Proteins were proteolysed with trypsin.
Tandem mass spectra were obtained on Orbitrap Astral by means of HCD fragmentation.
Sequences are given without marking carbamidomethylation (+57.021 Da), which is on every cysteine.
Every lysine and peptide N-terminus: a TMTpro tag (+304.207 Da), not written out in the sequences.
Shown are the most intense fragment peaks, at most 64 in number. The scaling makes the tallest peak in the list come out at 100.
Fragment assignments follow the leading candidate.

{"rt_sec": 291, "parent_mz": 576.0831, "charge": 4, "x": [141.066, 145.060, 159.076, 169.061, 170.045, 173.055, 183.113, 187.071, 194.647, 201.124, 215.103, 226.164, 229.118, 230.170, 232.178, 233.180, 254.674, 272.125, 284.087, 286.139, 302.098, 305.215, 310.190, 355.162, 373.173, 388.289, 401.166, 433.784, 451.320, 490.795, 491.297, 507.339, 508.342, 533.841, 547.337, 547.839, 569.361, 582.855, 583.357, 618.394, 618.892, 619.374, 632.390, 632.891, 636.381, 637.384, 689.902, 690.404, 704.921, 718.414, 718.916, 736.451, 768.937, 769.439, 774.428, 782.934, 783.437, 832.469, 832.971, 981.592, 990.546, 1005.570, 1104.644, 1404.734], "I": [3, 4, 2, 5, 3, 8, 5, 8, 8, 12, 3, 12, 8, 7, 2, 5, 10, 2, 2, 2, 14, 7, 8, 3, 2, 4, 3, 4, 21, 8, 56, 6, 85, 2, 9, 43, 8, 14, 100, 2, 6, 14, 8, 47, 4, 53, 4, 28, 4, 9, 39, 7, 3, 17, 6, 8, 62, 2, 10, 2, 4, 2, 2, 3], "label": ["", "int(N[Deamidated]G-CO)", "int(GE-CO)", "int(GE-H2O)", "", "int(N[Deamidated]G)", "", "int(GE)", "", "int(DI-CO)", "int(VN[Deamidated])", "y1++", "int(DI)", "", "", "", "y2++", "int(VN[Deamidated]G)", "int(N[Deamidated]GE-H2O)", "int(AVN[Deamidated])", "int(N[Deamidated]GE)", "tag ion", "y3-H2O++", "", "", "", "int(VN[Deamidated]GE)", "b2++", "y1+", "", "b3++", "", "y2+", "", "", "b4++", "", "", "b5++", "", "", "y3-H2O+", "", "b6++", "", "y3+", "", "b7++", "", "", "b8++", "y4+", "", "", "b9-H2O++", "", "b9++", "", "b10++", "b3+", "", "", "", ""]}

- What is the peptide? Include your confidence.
  KEDIAVN[Deamidated]GEVEGK
Probability: 99%

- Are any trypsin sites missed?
  The count is 1, after K1.

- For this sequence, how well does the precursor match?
  Theoretical m/z = 576.0834, thus error = -0.5 ppm.

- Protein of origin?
  Neurofilament medium polypeptide (NEFM, P07197), residues 797 to 809.

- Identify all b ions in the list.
  b2, b3, b4, b5, b6, b7, b8, b9 and b10.